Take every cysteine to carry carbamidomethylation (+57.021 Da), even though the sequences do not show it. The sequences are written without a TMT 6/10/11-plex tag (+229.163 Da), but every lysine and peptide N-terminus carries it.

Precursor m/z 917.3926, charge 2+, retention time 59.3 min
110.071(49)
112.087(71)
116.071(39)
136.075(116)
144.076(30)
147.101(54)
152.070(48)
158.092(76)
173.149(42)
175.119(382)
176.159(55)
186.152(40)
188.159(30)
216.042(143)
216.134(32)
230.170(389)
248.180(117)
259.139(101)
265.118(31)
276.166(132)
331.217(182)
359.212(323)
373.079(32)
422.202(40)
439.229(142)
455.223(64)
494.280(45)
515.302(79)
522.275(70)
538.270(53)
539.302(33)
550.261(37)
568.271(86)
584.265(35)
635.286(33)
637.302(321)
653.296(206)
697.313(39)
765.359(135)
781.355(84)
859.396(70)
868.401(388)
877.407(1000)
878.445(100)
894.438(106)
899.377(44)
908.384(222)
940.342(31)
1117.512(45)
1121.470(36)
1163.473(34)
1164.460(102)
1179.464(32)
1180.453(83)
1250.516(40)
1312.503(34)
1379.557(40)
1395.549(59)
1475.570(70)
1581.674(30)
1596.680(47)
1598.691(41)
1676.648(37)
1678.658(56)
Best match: EYDTRY(+79.97)NQLS(+79.97)R
Probability: 0.40
Other candidates: EDYTRY(+79.97)NQLS(+79.97)R - 0.35
The peaks leave doubt about the order of one residue pair.
Peak identities, assuming the first:
110.071(49) <?>
112.087(71) <imm(R-NH3)>
116.071(39) <?>
136.075(116) <imm(Y)>
144.076(30) <?>
147.101(54) <?>
152.070(48) <?>
158.092(76) <y1-NH3+>
173.149(42) <?>
175.119(382) <y1+>
176.159(55) <?>
186.152(40) <?>
188.159(30) <?>
216.042(143) <imm(Y(ph))>
216.134(32) <?>
230.170(389) <intact tag>
248.180(117) <?>
259.139(101) <?>
265.118(31) <?>
276.166(132) <?>
331.217(182) <a1+>
359.212(323) <b1+>
373.079(32) <?>
422.202(40) <?>
439.229(142) <?>
455.223(64) <?>
494.280(45) <a2+>
515.302(79) <?>
522.275(70) <b2+>
538.270(53) <?>
539.302(33) <?>
550.261(37) <y8-H3PO4++>
568.271(86) <?>
584.265(35) <?>
635.286(33) <?>
637.302(321) <b3+>
653.296(206) <?>
697.313(39) <?>
765.359(135) <?>
781.355(84) <?>
859.396(70) <?>
868.401(388) <p-H3PO4++>
877.407(1000) <?>
878.445(100) <?>
894.438(106) <?>
899.377(44) <?>
908.384(222) <p-H2O++>
940.342(31) <?>
1117.512(45) <?>
1121.470(36) <?>
1163.473(34) <?>
1164.460(102) <?>
1179.464(32) <y8-H2O+>
1180.453(83) <y8-NH3+>
1250.516(40) <?>
1312.503(34) <y9+>
1379.557(40) <?>
1395.549(59) <?>
1475.570(70) <y10+>
1581.674(30) <?>
1596.680(47) <?>
1598.691(41) <?>
1676.648(37) <?>
1678.658(56) <?>

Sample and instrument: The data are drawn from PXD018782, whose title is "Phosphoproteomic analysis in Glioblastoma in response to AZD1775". Sample origin: Homo sapiens. Conditions of this sample: strain: patient-derived xenograft line GBM12; material: glioblastoma xenograft tumour tissue; health: glioblastoma; method: TMT10plex labelling. Proteins were cut into peptides with trypsin. Peptides were fragmented with HCD.